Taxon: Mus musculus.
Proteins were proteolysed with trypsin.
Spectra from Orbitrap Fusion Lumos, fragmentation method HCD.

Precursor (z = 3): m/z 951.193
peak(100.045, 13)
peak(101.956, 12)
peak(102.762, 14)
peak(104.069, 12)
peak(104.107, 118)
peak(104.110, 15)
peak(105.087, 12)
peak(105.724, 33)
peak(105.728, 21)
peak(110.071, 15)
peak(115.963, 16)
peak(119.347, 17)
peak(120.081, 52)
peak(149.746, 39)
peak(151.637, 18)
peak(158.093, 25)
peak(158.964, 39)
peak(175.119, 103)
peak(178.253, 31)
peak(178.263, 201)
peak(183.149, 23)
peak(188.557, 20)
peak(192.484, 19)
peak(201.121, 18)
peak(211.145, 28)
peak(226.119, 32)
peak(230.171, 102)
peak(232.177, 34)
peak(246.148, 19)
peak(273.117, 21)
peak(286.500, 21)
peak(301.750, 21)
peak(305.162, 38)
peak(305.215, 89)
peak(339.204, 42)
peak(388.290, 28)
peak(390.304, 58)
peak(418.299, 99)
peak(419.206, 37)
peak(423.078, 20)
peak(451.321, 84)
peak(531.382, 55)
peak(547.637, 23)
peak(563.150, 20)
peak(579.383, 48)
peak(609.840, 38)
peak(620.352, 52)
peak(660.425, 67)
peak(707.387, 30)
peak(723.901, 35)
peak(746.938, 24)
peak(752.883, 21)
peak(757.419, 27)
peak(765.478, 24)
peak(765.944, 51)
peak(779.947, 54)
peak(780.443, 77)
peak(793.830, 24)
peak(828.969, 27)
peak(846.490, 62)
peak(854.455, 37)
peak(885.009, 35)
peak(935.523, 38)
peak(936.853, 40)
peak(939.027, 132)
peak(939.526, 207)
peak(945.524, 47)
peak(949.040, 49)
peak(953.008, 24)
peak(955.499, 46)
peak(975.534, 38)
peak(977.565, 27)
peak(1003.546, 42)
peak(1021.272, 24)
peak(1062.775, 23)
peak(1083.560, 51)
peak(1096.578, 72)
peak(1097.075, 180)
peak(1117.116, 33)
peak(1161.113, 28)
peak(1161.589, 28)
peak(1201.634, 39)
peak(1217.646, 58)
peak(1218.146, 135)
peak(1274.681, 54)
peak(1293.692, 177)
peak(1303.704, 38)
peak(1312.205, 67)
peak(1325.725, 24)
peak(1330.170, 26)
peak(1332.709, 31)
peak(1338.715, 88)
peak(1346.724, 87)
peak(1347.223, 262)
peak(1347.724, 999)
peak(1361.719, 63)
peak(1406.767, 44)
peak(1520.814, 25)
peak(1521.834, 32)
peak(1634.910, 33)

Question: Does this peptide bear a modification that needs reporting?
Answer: Yes, it is modified: a TMTpro tag on the N-terminus.

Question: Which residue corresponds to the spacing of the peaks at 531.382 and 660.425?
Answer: The difference is 129.043, which corresponds to glutamate (E), residue mass 129.043.

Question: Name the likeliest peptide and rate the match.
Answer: [TMTpro]-LLEGEESRINLPIQTFSALNFR
Estimated probability: 0.99
Also possible: none

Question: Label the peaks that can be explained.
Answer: [(939.53, "y16++ isotope"), (1097.08, "y19++ isotope"), (1293.69, "y11"), (1218.15, "y21++ isotope"), (939.03, "y16++"), (175.12, "y1"), (418.30, "b1"), (305.22, "intact tag"), (780.44, "b11++ isotope"), (1096.58, "y19++"), (660.43, "b3"), (846.49, "b5"), (390.30, "a1"), (1217.65, "y21++"), (531.38, "b2"), (779.95, "b11++"), (620.35, "y5"), (120.08, "Imm-F"), (1083.56, "y9"), (949.04, "b14++"), (945.52, "parent-NH3+++"), (955.50, "y8"), (1406.77, "y12"), (339.20, "internal PIQ"), (1003.55, "y17++"), (1201.63, "b8-NH3"), (975.53, "b6"), (609.84, "b8++"), (305.16, "y2-NH3"), (854.46, "y7"), (419.21, "y3-NH3"), (885.01, "b13++"), (707.39, "y6"), (1161.11, "y20++"), (158.09, "y1-NH3"), (1520.81, "y13")]

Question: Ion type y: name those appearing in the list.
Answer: y1, y5, y6, y7, y8, y9, y11, y12, y13, y16, y17, y19, y20 and y21.

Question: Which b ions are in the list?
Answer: b1, b2, b3, b5, b6, b8, b11, b13 and b14.

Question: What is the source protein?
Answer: Desmin (Des, P31001), residues 407 to 428.

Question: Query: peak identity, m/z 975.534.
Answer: mz=975.534; ion=b6; description=the first 6 residues (LLEGEE), charge 1+